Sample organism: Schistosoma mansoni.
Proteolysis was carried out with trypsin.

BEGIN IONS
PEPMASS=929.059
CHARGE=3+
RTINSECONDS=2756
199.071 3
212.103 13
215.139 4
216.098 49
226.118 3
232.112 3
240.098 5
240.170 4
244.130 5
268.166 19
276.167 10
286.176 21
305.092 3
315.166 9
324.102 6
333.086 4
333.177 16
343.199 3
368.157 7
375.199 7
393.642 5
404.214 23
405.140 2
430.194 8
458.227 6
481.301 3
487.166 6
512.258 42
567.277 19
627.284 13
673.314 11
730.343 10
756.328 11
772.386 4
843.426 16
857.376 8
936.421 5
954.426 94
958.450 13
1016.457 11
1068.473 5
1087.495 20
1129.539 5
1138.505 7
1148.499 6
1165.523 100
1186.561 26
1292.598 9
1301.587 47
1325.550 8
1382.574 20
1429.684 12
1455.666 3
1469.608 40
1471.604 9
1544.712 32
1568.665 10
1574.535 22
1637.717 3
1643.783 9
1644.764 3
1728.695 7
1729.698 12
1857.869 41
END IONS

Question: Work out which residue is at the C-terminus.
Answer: Arginine [R].

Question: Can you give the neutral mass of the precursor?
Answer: Subtract 1.00728 from the m/z and multiply the result by 3: 2784.155 Da.

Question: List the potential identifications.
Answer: IATLGDC[Carbamidomethyl]YYC[Carbamidomethyl]VSGC[Carbamidomethyl]PNPTEDHAER
Estimated confidence: 99%
Next best: none found

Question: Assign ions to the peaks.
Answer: 375.199: y3 +AER, 512.258: y4 +H, 627.284: y5 +D, 756.328: y6 +E, 857.376: y7 +T, 954.426: y8 +P, 1068.473: y9 +N, 1165.523: y10 +P, 1325.550: y11 +C[Carbamidomethyl], 1382.574: y12 +G, 1469.608: y13 +S, 1568.665: y14 +V, 1728.695: y15 +C[Carbamidomethyl], 286.176: b3 +IAT, 936.421: y8-H2O, 1148.499: y10-NH3, 268.166: b3-H2O, 212.103: int. PN, 215.139: int. TL, 226.118: int. VSG-H2O, 244.130: int. VSG, 305.092: int. SGC[Carbamidomethyl], 324.102: int. C[Carbamidomethyl]Y, 333.086: int. GDC[Carbamidomethyl], 343.199: int. ATLG, 487.166: int. C[Carbamidomethyl]YY, 1729.698: y15 isotope
Likely also present: SQVDKDVEDLYYAGEK/2 at m/z 929.94, with 216.098: b2, 315.166: b3, 333.177: y3, 404.214: y4, 430.194: b4, 567.277: y5, 673.314: b6, 730.343: y6, 772.386: b7, 843.426: y7, 958.450: y8, 1016.457: b9, 1087.495: y9, 1129.539: b10, 1186.561: y10, 1292.598: b11, 1301.587: y11, 1429.684: y12, 1455.666: b12, 1544.712: y13, 1643.783: y14